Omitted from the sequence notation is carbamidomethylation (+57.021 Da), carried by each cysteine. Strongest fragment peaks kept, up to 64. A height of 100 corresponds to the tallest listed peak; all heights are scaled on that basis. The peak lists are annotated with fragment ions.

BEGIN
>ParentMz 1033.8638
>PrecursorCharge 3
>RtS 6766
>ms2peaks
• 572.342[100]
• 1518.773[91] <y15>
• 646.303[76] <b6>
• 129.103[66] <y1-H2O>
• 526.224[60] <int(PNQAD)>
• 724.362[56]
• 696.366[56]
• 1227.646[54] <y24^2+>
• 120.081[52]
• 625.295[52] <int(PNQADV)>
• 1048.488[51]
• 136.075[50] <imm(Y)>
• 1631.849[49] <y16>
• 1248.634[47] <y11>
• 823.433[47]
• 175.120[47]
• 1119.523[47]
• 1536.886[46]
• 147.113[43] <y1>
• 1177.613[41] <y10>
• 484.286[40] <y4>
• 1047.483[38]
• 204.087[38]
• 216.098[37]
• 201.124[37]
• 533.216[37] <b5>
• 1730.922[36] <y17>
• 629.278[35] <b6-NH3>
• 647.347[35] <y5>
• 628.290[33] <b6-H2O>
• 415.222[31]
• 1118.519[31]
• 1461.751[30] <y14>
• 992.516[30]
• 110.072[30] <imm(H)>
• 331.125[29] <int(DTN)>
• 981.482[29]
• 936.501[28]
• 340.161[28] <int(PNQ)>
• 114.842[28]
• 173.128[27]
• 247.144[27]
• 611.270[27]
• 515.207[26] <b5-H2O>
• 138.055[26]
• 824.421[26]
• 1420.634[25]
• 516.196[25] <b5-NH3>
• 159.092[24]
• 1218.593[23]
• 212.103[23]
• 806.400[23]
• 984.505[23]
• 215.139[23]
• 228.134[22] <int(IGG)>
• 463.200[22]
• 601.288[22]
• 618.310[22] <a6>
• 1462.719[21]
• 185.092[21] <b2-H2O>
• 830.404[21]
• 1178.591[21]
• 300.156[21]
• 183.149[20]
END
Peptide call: TTDTNIPNQADVVVIGGGVAGCSLLYHLSK
Posterior probability: 90%
Elemental formula: C134H219N37O45S
Share of listed intensity explained: 46%
Cleavages seen: 11 of 29
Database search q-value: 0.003
Protein match: Sarcosine dehydrogenase, mitochondrial (GEV33_009645, A0A8J6HFE9)
Taxon: Tenebrio molitor
Neutral mass: 3098.570 Da
Peptide ends: one end was not made by the enzyme
Residues the ladder does not order: T1-N5, P7-V13, G17-V19, G21-L25, H27-S29

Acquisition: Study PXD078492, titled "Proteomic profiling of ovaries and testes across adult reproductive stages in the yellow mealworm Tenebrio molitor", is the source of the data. The sample originates from Tenebrio molitor. Gonad proteins digested to peptides; EASY-nLC 1200 with C18 trap and 15 cm analytical column, 120-min gradient, Q Exactive HF, data-dependent acquisition. Conditions of this sample: material: ovary; time: 1 days post-eclosion. Digestion protease: trypsin. Fragmentation was carried out by HCD, with Q Exactive HF as the instrument.